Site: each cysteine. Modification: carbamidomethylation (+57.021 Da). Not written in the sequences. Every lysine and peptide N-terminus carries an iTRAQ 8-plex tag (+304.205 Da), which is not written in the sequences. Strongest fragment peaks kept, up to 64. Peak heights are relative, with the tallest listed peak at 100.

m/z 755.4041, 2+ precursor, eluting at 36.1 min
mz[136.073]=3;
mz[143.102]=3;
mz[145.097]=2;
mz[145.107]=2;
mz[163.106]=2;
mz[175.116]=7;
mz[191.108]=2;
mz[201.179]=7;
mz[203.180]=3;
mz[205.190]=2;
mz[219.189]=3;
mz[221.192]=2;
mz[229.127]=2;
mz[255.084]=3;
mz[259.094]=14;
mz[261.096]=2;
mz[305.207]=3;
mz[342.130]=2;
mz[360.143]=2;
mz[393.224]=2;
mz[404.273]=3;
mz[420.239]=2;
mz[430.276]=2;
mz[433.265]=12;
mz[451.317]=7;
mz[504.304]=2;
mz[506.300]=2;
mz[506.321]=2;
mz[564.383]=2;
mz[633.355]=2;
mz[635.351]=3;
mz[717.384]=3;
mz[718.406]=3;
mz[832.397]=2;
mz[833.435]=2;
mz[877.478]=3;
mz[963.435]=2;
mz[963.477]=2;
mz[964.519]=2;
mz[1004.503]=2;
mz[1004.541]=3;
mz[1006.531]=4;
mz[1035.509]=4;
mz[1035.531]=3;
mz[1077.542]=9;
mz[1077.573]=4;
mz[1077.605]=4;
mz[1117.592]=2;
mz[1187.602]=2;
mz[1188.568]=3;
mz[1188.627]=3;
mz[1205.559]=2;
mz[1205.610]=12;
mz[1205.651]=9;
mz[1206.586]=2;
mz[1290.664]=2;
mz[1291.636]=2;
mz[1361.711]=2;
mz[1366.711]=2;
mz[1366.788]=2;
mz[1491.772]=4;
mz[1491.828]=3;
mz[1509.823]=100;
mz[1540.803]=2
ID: QAELEEIFAR
Confidence: almost certain, 99%
PTMs: only the fixed ones
Monoisotopic mass: 1508.8142 Da
Matched intensity: 48%
Observed mass: 1508.794 Da
Residues the ladder does not order: L4-E5, F8-A9
Peak assignments: 175.116 y1 +R | 393.224 y3 +FA | 506.300 y4 +I | 635.351 y5 +E | 877.478 y7 +LE | 1006.531 y8 +E | 1077.573 y9 +A | 433.265 b1 +Q | 504.304 b2 +A | 633.355 b3 +E | 1004.503 b6 +LEE | 1117.592 b7 +I | 229.127 y2-NH3 | 1509.823 precursor

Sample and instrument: The sample under study is from Arachis hypogaea. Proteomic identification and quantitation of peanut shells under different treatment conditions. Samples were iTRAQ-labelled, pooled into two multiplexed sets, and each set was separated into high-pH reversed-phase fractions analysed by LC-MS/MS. Conditions of this sample: run type: fraction series; material: shell; extract: high-pH reversed-phase peptide fraction; itraq channels: mixed treatment conditions. The proteins underwent trypsin digestion. Note that the instrument was TripleTOF 5600.